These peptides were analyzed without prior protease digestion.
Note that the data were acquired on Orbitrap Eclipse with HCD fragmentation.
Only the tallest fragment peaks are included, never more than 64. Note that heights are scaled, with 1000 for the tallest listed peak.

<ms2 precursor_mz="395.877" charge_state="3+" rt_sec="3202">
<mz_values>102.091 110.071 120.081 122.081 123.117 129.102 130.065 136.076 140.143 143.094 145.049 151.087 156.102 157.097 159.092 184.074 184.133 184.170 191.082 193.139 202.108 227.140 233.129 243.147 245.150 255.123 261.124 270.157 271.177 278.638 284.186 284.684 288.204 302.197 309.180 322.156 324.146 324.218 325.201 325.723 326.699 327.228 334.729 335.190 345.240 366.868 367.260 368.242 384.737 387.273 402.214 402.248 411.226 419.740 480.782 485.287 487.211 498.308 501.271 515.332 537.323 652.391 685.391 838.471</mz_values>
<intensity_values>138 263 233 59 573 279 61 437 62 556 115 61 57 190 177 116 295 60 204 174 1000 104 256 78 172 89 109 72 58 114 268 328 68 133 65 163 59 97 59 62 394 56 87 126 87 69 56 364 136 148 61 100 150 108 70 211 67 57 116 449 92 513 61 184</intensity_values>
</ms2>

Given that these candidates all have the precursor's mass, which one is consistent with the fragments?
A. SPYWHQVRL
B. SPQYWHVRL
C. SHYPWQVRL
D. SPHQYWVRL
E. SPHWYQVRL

Choose A, SPYWHQVRL.

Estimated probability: 99%
Peak identities: 110.071: H immonium; 136.076: Y immonium; 157.097: a2+; 159.092: W immonium; 271.177: y2-NH3+; 288.204: y2+; 326.699: y5++; 366.868: y8+++; 387.273: y3+; 411.226: y6-NH3++; 419.740: y6++; 487.211: internal YWH; 498.308: y4-NH3+; 501.271: y7++; 515.332: y4+; 652.391: y5+; 838.471: y6+